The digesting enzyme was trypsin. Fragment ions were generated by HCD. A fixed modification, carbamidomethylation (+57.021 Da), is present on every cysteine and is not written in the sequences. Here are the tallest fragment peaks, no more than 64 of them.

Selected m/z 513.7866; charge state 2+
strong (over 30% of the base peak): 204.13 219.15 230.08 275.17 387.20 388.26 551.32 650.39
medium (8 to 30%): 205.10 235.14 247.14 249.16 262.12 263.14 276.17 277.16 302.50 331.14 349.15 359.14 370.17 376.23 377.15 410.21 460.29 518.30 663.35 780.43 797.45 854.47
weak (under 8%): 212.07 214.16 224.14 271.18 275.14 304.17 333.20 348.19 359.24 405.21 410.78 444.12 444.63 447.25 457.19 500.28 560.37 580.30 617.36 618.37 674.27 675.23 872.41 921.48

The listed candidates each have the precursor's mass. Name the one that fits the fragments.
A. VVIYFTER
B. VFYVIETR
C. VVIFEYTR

(B)

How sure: 99%
Ion assignments:
219.15 a2
247.14 b2
276.17 y2
387.20 y3-H2O
405.21 y3
410.21 b3
500.28 y4-H2O
518.30 y4
617.36 y5
780.43 y6